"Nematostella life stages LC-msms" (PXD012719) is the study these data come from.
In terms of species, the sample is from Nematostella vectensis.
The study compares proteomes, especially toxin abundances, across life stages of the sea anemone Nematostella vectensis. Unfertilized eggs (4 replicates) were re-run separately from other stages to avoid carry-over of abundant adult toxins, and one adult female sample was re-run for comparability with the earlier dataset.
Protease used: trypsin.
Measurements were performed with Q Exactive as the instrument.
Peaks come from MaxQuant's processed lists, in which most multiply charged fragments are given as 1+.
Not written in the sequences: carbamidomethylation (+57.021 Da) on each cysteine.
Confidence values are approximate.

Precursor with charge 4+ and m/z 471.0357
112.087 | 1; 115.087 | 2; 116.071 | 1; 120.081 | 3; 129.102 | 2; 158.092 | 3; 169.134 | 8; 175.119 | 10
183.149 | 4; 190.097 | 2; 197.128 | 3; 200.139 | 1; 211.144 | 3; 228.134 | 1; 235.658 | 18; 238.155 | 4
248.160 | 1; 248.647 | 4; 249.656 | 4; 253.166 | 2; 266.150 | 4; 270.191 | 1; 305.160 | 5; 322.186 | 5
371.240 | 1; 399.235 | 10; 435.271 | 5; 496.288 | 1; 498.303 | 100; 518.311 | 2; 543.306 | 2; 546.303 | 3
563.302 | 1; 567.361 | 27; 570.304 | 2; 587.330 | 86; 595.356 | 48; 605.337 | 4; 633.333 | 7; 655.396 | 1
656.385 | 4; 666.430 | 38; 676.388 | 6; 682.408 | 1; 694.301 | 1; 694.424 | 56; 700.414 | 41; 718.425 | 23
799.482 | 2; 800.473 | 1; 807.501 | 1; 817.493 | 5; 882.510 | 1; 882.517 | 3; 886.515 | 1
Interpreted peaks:
y2-NH3(2+) 116.071
b2(2+) 129.102
internal GGI 228.134
y2 248.160
b4 371.240
b10(2+) 498.303
y5 563.302
b7 655.396
y6 676.388
b14-H2O(2+) 694.424
b16(2+) 817.493
b9 882.517
y8 886.515
Suggested sequence: KKGGIGNINIPILSDLTK
Reliability: 90%
Monoisotopic mass: 1880.1095 Da | Intensity explained: 31% | Backbone bonds with an ion: 8 of 17 | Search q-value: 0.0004 | Organism: Nematostella vectensis | Residues whose order the peaks leave open: I5-N7, I8-N9, P11-I12, S14-L16, T17-K18